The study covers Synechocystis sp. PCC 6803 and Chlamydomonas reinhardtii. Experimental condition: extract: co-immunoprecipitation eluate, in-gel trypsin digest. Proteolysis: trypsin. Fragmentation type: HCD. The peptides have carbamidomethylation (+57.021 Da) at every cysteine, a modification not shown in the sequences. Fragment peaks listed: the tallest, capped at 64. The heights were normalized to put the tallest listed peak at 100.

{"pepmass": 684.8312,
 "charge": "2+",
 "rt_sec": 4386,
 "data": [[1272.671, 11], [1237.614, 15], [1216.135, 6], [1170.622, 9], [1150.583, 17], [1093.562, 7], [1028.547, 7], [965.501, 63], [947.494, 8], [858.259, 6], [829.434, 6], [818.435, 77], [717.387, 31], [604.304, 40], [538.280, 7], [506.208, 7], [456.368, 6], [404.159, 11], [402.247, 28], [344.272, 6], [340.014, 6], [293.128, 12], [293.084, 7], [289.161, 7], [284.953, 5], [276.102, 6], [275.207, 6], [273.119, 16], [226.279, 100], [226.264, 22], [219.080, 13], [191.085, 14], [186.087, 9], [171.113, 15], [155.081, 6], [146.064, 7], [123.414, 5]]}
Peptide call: MSGQFTISDLNR
Probability correct: 99%
Modifications: none | Molecular formula: C57H93N17O20S | Theoretical neutral mass: 1367.6503 Da | Precursor error: -1.8 ppm | Explained intensity: 59% | Bonds covered: 9 of 11 | Precursor neutral mass: 1367.648 Da | Residues the ladder does not order: S8-D9, N11-R12
Peak identities:
- 186.09: internal-GQ
- 191.09: a2
- 219.08: b2
- 273.12: internal-SGQ
- 276.10: b3
- 289.16: y2
- 402.25: y3
- 404.16: b4
- 538.28: y9-H2O²⁺
- 604.30: y5
- 717.39: y6
- 818.44: y7
- 947.49: y8-H2O
- 965.50: y8
- 1093.56: y9
- 1150.58: y10
- 1237.61: y11